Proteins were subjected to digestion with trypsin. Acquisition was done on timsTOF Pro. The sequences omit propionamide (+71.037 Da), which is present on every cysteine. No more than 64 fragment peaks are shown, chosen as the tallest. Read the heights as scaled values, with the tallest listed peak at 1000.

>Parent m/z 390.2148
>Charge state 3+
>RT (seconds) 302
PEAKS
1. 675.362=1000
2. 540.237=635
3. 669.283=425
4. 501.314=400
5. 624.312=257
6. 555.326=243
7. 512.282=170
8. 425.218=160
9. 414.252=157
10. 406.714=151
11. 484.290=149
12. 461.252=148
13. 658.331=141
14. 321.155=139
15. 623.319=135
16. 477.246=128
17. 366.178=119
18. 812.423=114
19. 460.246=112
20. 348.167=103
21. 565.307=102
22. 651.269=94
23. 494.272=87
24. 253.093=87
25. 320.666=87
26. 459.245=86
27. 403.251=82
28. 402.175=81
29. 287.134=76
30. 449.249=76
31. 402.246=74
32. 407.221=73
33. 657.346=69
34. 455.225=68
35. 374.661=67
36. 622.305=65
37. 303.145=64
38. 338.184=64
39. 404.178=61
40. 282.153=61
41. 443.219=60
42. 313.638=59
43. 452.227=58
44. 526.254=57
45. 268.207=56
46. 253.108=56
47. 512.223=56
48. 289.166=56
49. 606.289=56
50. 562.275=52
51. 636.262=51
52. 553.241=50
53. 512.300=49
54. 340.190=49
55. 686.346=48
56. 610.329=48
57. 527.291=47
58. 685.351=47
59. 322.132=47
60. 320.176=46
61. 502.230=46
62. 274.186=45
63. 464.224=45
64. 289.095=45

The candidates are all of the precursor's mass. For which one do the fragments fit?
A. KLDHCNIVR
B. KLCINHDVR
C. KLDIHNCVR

Answer: A (KLDHCNIVR). b and y ions matched in the spectrum: 8 for A, 3 for B and 5 for C.

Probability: 99%
Identified fragments:
274.186 y2
338.184 y5(2+)
340.190 b3-17
366.178 int. LDH
406.714 y6(2+)
455.225 y7-18(2+)
464.224 y7(2+)
477.246 b4-17
484.290 y4-17
494.272 b4
501.314 y4
658.331 y5-17
675.362 y5
812.423 y6